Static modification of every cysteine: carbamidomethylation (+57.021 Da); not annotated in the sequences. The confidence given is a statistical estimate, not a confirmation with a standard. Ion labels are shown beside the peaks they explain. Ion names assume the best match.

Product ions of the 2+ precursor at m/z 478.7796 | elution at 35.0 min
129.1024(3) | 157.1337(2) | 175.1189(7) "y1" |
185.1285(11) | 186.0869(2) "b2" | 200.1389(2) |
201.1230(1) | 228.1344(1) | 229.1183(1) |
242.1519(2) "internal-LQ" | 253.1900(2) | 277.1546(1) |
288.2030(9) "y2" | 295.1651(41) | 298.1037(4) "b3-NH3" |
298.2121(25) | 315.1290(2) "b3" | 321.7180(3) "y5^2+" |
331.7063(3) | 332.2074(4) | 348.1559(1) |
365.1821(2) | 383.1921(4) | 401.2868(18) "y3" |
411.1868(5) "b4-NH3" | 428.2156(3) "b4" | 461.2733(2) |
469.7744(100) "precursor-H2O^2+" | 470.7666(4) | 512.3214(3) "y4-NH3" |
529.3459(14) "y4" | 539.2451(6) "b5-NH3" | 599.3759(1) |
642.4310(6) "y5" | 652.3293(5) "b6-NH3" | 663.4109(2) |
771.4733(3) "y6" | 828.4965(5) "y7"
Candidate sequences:
- QGELQLLR - secure
Chemical formula: C41H73N13O13
Theoretical neutral mass: 955.5451 Da
Precursor error: -0.5 ppm
Matched intensity: 64%

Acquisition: The sample: run type: standard. The experiment used HCD for fragmentation. Sample: chemically synthesised peptides.